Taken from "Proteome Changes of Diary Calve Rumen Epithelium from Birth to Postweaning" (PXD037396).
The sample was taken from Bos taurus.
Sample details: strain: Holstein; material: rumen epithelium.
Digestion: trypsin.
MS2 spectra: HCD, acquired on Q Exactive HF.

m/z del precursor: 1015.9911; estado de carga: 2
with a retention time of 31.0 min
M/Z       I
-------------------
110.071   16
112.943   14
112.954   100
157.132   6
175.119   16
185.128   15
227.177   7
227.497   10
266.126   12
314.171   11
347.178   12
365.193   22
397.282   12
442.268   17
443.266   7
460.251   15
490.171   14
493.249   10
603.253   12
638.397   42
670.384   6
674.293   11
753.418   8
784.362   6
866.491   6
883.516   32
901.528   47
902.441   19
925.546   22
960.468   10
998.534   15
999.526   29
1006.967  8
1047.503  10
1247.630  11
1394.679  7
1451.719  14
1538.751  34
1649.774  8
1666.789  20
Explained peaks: imm H (110.071) | y1 (175.119) | b3-H2O (347.178) | b3 (365.193) | y4 (460.251) | b4 (493.249) | b7 (784.362) | y17 2+ (902.441) | y9 (960.468) | y10 (1047.503) | y12 (1247.630) | y13 (1394.679) | y14 (1451.719) | y15 (1538.751) | y16-NH3 (1649.774) | y16 (1666.789)
Peptide matches: {"NLHQSGFSLSGTQVDEGVR": 0.99}
Calculated monoisotopic mass: 2029.9817 Da
Error: -6.9 ppm
Matched intensity: 33%
Bonds covered: 10 of 18
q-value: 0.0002
Species: Bos taurus